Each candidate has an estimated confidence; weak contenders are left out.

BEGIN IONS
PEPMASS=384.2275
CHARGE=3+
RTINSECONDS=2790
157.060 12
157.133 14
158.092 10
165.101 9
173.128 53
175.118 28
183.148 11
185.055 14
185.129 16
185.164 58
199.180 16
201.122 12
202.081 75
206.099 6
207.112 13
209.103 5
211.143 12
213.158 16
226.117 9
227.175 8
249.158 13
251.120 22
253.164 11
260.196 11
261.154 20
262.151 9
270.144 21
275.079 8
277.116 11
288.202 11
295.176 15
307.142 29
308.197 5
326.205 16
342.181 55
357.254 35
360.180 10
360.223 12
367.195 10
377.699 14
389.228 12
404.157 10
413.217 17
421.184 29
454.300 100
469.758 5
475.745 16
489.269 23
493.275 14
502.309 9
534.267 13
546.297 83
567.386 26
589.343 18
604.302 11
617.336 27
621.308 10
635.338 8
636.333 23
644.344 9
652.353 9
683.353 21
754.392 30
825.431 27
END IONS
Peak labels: 158.092: y1-NH3+ | 175.118: y1+ | 185.164: a2+ | 213.158: b2+ | 288.202: y2+ | 342.181: y6++ | 377.699: y7++ | 413.217: y8++ | 469.758: y9++ | 489.269: y4+ | 546.297: y5+ | 683.353: y6+ | 754.392: y7+ | 825.431: y8+
What it could be:
1. VLIAAHGNSIR - 99%
PTMs: none; Elemental formula: C50H87N17O14; Theoretical neutral mass: 1149.6618 Da; Matched intensity: 31%; Cleavages seen: 8 of 10

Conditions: The proteins had been digested by trypsin. MS/MS acquired on Q Exactive.